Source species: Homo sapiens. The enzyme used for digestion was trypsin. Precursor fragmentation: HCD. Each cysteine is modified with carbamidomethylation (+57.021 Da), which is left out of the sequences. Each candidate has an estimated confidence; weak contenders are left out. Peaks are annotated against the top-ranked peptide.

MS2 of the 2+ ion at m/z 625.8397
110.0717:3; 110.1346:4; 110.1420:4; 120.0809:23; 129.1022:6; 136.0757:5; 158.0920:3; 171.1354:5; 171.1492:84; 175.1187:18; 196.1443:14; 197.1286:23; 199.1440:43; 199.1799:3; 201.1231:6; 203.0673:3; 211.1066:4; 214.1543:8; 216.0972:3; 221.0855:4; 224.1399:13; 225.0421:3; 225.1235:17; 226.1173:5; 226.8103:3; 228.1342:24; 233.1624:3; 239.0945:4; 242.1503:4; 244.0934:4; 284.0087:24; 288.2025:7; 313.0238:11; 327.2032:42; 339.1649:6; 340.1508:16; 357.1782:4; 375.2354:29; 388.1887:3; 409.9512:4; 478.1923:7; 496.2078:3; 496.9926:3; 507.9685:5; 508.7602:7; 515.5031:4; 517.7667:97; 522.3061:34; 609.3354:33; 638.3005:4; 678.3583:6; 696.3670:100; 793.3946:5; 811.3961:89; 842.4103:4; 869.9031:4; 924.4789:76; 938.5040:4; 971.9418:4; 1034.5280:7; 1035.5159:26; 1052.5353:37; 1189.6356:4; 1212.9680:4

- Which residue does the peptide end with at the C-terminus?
  Arginine (R)

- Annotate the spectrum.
  175.1187 y1+ +R, 288.2025 y2+ +L, 375.2354 y3+ +S, 522.3061 y4+ +F, 609.3354 y5+ +S, 696.3670 y6+ +S, 811.3961 y7+ +N[Deamidated], 924.4789 y8+ +L, 1052.5353 y9+ +Q, 199.1440 b2+ +VV, 327.2032 b3+ +Q, 158.0920 y1-NH3+, 678.3583 y6-H2O+, 1034.5280 y9-H2O+, 1035.5159 y9-NH3+, 517.7667 y9-H2O++, 171.1492 a2+, 201.1231 int. SL, 203.0673 int. N[Deamidated]S, 214.1543 int. QL-CO, 228.1342 int. VQ, 242.1503 int. QL, 357.1782 int. QLN[Deamidated], 120.0809 Imm-F

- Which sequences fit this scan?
  VVQLN[Deamidated]SSFSLR
Probability: 99%

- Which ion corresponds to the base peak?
  m/z 696.3670, ion y6+, the last 6 residues (SSFSLR), charge 1+.

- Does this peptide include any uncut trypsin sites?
  No.